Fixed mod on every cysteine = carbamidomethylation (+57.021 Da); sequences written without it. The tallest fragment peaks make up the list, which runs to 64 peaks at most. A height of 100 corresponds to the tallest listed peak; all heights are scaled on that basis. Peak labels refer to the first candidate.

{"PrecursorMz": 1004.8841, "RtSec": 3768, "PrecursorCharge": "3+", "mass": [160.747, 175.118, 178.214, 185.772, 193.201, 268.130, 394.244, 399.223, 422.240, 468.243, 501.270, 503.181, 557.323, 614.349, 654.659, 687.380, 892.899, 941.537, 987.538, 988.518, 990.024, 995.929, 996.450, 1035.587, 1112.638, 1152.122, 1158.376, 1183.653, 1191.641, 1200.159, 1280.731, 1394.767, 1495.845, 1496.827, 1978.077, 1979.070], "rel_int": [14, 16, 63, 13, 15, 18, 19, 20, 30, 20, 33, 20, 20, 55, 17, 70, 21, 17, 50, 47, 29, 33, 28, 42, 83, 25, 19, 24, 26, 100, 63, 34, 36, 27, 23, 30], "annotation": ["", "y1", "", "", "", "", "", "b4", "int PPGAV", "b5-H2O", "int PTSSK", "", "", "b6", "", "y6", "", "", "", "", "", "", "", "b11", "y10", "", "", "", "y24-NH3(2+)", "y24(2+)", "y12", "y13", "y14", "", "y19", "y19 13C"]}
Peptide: LPTSSKPPGAVPSNALTNPAPSKLPINSTR (0.90)
Chemical formula: C132H222N38O42
Calculated mass: 3011.6404 Da
Backbone bonds with an ion: 9 of 29
Species: Homo sapiens
Order taken from the database: L1-S4, S5-K6, P7-V11, P12-L16, P19-A20, P21-L24, P25-T29

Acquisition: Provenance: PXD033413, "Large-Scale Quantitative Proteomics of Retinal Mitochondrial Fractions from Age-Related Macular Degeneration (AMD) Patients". The sample material stems from Homo sapiens. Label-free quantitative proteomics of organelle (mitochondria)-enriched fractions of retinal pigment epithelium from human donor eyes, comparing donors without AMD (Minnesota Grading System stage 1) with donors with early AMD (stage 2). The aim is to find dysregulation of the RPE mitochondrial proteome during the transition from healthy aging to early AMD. Protease for the digest: trypsin. Spectra from Orbitrap Fusion Lumos.